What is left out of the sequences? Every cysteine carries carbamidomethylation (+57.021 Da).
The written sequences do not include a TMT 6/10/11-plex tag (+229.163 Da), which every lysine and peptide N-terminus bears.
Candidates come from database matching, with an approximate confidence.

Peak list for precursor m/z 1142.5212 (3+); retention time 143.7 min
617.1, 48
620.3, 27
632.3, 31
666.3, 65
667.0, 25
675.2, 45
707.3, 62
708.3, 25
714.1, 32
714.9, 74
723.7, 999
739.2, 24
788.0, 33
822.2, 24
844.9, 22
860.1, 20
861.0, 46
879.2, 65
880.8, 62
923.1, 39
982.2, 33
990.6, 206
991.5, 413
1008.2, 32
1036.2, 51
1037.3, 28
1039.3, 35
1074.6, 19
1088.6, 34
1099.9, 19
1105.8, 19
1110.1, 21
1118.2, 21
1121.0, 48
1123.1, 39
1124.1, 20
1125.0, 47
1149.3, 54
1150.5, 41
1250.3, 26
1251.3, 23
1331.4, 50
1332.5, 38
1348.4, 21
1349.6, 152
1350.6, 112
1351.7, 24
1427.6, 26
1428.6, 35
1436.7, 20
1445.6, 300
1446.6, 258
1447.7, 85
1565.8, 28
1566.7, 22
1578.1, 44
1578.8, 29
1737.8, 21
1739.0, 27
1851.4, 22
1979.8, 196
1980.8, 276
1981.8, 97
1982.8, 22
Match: DNSDFDLLTVSETANEPPQDEGN(deam)SFNSPR [85%]; else DNSDFDLLTVSETANEPPQDEGNSFN(deam)SPR [10%]
Too few site-determining ions to place the modification firmly.
Intensity explained: 62%
Bond coverage: 16 of 28
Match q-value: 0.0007
From protein: Eukaryotic translation initiation factor 3 subunit D (EIF3D, O15371)
Protein positions: 282-310
Organism: Homo sapiens
Observed mass: 3424.542 Da
Peaks accounted for (best match): y13^2 = 723.7, y13 = 1445.6, b16 = 1980.8, y13 M+1 = 1446.6, b16^2 = 990.6, b10 = 1349.6, b10 M+1 = 1350.6, b16 M+1 = 1981.8, y8 = 879.2, y6 = 707.3, b8 = 1149.3, b7 = 1036.2, b6 = 923.1, y14^2 = 788.0, y9 = 1008.2, b7 M+1 = 1037.3, b12 = 1565.8, y5 = 620.3, b14 M+1 = 1739.0, y13-H2O = 1427.6, b9 = 1250.3, y6 M+1 = 708.3, y7 = 822.2, b12 M+1 = 1566.7, y15^2 = 844.9, y12 = 1348.4, b14 = 1737.8, b11 = 1436.7

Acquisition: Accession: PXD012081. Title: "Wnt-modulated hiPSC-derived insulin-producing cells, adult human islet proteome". The biological material was derived from Homo sapiens. Sample conditions: run type: fraction series; material: hiPSC-derived pancreatic endocrine cells and adult pancreatic islets (mixed in TMT pool); extract: basic pH reversed-phase peptide fraction. Proteins were subjected to digestion with trypsin. Instrument: Orbitrap Fusion (fragmentation by CID). The fragment scans are low resolution (about ±0.5 m/z).